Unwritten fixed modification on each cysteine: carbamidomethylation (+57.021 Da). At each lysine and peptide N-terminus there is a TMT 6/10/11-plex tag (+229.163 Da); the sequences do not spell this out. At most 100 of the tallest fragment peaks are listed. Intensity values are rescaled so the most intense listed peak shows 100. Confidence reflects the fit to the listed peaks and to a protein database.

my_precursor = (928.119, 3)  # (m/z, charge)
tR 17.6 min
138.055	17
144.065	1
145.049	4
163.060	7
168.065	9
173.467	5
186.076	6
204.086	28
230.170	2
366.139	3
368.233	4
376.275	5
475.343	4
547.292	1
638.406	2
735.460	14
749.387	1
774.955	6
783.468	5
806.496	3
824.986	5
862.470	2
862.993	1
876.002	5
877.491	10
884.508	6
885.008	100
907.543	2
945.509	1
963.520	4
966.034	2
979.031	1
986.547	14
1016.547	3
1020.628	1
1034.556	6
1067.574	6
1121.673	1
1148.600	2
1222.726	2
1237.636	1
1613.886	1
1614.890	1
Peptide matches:
1. N[Glycan:HexNAc2Hex5]TTLTAPYVK, 90%
Modifications: an N-glycan of composition HexNAc2Hex5 on N1; Monoisotopic mass: 2781.3459 Da; Explained intensity: 76%; Cleavages seen: 9 of 9; Organism: Chaetomium thermophilum; Observed mass: 2781.335 Da
Labelled peaks: 138.055: HexNAc fragment oxonium, 144.065: HexNAc fragment oxonium, 168.065: HexNAc-2H2O oxonium, 186.076: HexNAc-H2O oxonium, 204.086: HexNAc oxonium, 230.170: whole tag, 366.139: HexHexNAc oxonium, 368.233: y4(2+), 376.275: y1, 475.343: y2, 638.406: y3, 735.460: y4, 783.468: Y0(2+), 806.496: y5, 885.008: Y1(2+), 907.543: y6, 986.547: Y2(2+), 1020.628: y7, 1067.574: Y3(2+), 1121.673: y8, 1148.600: Y4(2+), 1222.726: y9

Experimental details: organism=Thermochaetoides thermophila. Sample conditions: strain: CGMCC 3.17990; material: mycelium; medium: CCM medium; time: 3 days growth; temperature: 30, 50 and 55 °C mixed in one TMT set; fraction: 15. Protease for the digest: trypsin. The peptide ions were fragmented by HCD; the mass spectrometer was Q Exactive Plus.